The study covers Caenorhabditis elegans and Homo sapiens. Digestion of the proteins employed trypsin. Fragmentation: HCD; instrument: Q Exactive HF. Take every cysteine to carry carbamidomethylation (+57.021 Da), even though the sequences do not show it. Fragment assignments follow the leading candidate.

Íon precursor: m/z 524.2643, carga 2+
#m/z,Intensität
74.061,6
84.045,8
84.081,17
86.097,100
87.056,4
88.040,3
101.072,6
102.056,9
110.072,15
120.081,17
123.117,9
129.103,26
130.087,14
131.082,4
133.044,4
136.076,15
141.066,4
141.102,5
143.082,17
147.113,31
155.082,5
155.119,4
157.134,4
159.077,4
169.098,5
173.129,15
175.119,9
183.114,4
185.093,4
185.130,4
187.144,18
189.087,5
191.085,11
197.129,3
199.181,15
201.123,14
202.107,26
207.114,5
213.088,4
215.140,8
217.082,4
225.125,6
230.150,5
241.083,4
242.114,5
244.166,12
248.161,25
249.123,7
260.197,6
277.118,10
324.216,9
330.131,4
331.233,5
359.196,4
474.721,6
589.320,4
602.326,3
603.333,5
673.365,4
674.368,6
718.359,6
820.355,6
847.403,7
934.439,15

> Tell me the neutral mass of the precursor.
1046.514 Da, from (m/z − 1.00728) × 2.

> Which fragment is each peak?
84.045: Imm-E-18
84.081: Imm-K-17
86.097: Imm-L/I
102.056: Imm-E
129.103: y1-18
130.087: y1-17
147.113: y1
173.129: a2
183.114: b2-18
201.123: b2
260.197: y2
330.131: internal EEA
331.233: y3
589.320: y5
718.359: y6
847.403: y7
934.439: y8

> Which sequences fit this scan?
1. LSEEEEALK (99%)

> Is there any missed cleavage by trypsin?
No missed sites.

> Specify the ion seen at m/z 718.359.
The ion at m/z 718.359 is y6, corresponding to the last 6 residues (EEEALK), charge 1+.

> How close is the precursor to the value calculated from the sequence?
The calculated value is m/z 524.2639, and the resulting error is +0.8 ppm.

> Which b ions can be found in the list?
b2.